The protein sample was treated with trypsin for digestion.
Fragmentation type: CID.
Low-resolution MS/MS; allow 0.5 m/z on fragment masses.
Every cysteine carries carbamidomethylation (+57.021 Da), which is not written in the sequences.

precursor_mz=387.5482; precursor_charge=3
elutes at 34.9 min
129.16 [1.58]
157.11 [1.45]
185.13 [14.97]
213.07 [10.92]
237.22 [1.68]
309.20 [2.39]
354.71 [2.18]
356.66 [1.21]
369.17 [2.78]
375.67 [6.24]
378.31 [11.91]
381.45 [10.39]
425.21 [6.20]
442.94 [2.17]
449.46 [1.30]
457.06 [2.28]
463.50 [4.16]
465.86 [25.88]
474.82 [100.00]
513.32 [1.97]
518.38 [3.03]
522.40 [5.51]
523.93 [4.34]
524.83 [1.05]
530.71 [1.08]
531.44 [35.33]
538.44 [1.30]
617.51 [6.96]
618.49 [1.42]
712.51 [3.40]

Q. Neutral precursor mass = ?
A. From (m/z − 1.00728) × 3 we get 1159.623 Da.

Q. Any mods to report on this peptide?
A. No.

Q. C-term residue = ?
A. It is lysine (K).

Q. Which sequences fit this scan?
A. VLVHSSIYDK
ID confidence: 99%

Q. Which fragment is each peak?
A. 474.82 y8++ | 531.44 y9++ | 465.86 y8-H2O++ | 185.13 a2 | 213.07 b2 | 381.45 prec-H2O+++ | 522.40 y9-H2O++ | 712.51 y6 | 518.38 b5-H2O | 354.71 y9+++